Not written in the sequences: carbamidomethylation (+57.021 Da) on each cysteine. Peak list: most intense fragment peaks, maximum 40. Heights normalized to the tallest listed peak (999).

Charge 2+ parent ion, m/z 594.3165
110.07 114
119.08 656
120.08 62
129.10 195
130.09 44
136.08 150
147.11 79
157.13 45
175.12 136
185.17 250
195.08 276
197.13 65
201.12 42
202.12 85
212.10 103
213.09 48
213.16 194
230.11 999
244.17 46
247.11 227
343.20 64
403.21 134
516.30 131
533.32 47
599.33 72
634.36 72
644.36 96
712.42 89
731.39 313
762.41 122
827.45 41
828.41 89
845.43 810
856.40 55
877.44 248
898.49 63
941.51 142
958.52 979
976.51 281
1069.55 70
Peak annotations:
- 247.11: y2
- 403.21: y3
- 516.30: y4
- 644.36: y5
- 731.39: y6
- 845.43: y7
- 958.52: y8
- 230.11: b2
- 343.20: b3
- 828.41: y7-17
- 1069.55: y9-17
- 212.10: b2-18
- 213.09: b2-17
- 202.12: a2
Peptide: TQINSQLRPM [near certain, 99%]
Monoisotopic mass: 1186.6128 Da | Mass error: +4.7 ppm | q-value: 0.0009 | Protein match: Laminin subunit gamma-2 (LAMC2, Q13753) | Location: 1132-1141 | Peptide ends: one end was not made by the enzyme

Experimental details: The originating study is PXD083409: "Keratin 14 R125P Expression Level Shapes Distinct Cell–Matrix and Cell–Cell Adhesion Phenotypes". The origin of the sample is Homo sapiens. Recorded for this sample: material: integrin adhesion complexes from keratinocytes; time: 72 h culture; extract: DTBP-crosslinked integrin adhesion complex isolation, in-gel trypsin digestion. The digesting enzyme was trypsin. These spectra were measured on Q Exactive HF.